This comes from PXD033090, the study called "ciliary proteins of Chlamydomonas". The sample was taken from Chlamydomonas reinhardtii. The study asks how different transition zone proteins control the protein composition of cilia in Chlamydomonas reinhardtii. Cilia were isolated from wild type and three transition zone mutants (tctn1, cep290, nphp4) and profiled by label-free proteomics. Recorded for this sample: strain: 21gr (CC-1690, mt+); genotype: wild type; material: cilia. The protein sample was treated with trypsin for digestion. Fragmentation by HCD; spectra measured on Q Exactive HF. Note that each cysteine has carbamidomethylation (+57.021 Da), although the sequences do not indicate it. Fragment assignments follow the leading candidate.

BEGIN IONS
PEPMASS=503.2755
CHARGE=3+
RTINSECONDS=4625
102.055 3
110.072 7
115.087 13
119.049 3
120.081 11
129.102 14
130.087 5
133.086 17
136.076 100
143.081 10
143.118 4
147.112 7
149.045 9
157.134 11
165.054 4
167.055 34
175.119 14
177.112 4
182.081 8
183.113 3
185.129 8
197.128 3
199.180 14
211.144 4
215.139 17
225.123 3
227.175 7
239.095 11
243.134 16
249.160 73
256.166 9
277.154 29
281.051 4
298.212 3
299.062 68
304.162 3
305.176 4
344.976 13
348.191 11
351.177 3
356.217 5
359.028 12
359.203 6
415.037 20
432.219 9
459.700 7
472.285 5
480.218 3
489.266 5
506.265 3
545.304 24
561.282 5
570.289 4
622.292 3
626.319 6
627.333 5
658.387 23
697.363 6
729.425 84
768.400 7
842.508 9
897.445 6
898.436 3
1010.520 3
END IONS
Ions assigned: imm. E = 102.055, imm. H = 110.072, a2 = 115.087, y1-H2O = 129.102, y1-NH3 = 130.087, b2 = 143.081, y1 = 147.112, b3 = 256.166, y5 = 489.266, y11-H2O 2+ = 561.282, y11 2+ = 570.289, y7 = 697.363, y8 = 768.400, y9 = 897.445, y10 = 1010.520
Shortlist:
* AALLELEAAHAAAEK | high, 90%
Elemental formula: C66H110N18O22; Explained intensity: 12%; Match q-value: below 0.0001; Stretches of unproven order: A9-H10, A11-E14
Probably co-isolated: YLALLQER [z=2] - y1 = 175.119, b2 = 277.154, y2 = 304.162, b3 = 348.191, y3 = 432.219, y4 = 545.304, y5 = 658.387, y6 = 729.425, y7 = 842.508